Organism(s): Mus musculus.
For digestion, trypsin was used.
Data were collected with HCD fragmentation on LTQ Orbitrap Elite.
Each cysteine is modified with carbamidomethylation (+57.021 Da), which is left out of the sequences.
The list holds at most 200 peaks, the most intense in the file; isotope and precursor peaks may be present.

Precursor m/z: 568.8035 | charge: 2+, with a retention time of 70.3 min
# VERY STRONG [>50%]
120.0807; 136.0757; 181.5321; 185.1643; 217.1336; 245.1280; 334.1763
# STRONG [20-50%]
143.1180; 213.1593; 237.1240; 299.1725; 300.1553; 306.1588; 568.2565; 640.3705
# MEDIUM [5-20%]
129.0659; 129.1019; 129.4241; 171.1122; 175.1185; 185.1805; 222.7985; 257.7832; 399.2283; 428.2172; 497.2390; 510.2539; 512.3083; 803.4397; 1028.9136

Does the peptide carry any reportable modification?
No, there is none to report.

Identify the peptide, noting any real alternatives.
1. VLEGLQYPFA (confidence 99%)

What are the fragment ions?
237.12 = y2+, 334.18 = y3+, 497.24 = y4+, 213.16 = b2+, 399.23 = b4+, 512.31 = b5+, 640.37 = b6+, 803.44 = b7+, 185.16 = a2+, 143.12 = internal-GL-CO, 171.11 = internal-GL, 217.13 = internal-PF-CO, 245.13 = internal-PF, 299.17 = internal-GLQ, 300.16 = internal-LEG, 428.22 = internal-EGLQ, 120.08 = Imm-F, 136.08 = Imm-Y

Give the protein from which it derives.
Nidogen-1 (Nid1, P10493), residues 1144 to 1153.

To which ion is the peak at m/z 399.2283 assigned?
m/z 399.2283 is identified as b4+, representing the first 4 residues (VLEG), charge 1+.